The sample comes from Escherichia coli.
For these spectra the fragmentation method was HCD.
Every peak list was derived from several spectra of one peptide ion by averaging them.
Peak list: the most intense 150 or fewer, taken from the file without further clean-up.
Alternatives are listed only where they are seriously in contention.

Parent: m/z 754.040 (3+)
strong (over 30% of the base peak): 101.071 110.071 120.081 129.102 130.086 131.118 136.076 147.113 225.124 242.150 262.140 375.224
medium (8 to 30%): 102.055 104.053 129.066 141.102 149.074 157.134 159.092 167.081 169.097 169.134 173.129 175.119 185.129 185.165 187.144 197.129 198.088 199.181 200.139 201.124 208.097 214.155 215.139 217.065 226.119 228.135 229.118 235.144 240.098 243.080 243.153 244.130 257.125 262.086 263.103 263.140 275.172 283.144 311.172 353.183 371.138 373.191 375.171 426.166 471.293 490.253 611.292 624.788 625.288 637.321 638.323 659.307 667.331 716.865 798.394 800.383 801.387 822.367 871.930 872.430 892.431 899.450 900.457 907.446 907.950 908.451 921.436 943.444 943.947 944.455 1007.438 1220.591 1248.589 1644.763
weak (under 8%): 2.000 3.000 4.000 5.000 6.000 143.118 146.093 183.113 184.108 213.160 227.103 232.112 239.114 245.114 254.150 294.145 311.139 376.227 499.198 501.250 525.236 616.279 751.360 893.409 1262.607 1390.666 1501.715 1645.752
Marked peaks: y(1)+ at 147.113, y(2)+ at 262.140, y(3)+ at 375.224, y(5)+ at 659.307, y(6)+ at 822.367, y(7)+ at 921.436, y(10)+ at 1262.607, y(11)+ at 1390.666, b(2)+ at 242.150, b(3)+ at 373.191, b(4)+ at 501.250, y(1)-H2O+ at 129.102, y(1)-NH3+ at 130.086, y(2)-H2O+ at 244.130, y(2)-NH3+ at 245.114, y(14)-NH3++ at 871.930, b(2)-NH3+ at 225.124, b(5)-H2O+ at 611.292, a(2)+ at 214.155, int(IVY) at 376.227, imm. Q at 101.071, imm. M at 104.053, imm. F at 120.081, imm. Y at 136.076, b(2)+ isotope at 243.153, y(2)+ isotope at 263.140, y(14)-NH3++ isotope at 872.430
Sequence: LQMQQLQQNNIVYFDLDK, carrying a sodium ion in place of a proton (+21.982 Da) at an undetermined site [0.99]
From protein: Peptidoglycan-associated lipoprotein (pal, P0A912) | Protein positions: 60-77 | Organism: Escherichia coli